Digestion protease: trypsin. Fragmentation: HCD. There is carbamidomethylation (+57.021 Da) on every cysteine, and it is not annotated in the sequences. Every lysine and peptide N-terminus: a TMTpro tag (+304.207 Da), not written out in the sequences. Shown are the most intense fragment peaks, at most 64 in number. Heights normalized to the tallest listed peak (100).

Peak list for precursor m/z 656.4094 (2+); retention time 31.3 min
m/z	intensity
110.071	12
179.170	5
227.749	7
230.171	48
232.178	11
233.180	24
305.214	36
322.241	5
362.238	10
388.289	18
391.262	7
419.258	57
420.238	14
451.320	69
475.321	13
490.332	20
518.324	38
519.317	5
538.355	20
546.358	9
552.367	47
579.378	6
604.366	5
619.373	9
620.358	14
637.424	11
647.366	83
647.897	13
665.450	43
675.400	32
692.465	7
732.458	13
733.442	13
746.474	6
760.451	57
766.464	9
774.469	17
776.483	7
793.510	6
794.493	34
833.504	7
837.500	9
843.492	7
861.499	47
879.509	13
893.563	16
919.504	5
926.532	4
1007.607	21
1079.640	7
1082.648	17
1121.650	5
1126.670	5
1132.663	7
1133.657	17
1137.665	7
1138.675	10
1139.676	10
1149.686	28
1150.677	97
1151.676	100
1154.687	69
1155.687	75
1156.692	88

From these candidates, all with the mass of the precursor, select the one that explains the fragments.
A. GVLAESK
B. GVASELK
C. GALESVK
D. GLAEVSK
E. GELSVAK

Answer: D
b and y ions matched to peaks: 5 for A, 4 for B, 7 for C, 12 for D and 4 for E.

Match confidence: firm
Interpreted peaks: y1 451.320, y2 538.355, y3 637.424, y4 766.464, y5 837.500, y5++ 419.258, b1 362.238, b2 475.321, b3 546.358, b4 675.400, b5 774.469, b6 861.499, b6-H2O 843.492, a5 746.474, a6 833.504, precursor-NH3++ 647.897, whole tag 305.214